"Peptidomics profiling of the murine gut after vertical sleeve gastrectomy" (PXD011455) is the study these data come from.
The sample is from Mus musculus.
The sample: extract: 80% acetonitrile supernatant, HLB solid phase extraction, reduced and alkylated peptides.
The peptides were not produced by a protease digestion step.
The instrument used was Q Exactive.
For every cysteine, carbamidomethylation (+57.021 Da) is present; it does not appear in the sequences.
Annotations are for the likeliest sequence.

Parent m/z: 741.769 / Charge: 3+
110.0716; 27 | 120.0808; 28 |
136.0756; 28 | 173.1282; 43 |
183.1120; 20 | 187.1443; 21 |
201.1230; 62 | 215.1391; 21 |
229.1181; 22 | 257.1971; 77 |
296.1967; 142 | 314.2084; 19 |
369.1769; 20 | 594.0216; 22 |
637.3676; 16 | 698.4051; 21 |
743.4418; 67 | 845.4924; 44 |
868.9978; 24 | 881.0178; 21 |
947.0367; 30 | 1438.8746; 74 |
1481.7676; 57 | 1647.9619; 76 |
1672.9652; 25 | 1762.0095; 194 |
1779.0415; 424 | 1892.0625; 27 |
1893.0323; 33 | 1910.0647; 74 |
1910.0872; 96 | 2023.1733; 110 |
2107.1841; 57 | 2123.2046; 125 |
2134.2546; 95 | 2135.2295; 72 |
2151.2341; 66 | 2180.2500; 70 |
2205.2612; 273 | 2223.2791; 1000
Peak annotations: 1438.87 -> y12, 1779.04 -> y15, 1910.09 -> y16, 637.37 -> y16 3+, 2023.17 -> y17, 201.12 -> b2, 314.21 -> b3, 2134.25 -> b18, 1762.01 -> y15-NH3, 881.02 -> y15-H2O 2+, 1892.06 -> y16-H2O, 947.04 -> y16-NH3 2+, 2107.18 -> y18-NH3, 183.11 -> b2-H2O, 296.20 -> b3-H2O, 173.13 -> a2, 2223.28 -> precursor
Matches:
1) VTIMPKDIQLARRIRGERA | 0.90
Modifications: none | Theoretical neutral mass: 2222.2794 Da | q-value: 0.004 | Order not shown by the fragments: V1-T2, P5-D7, I8-R18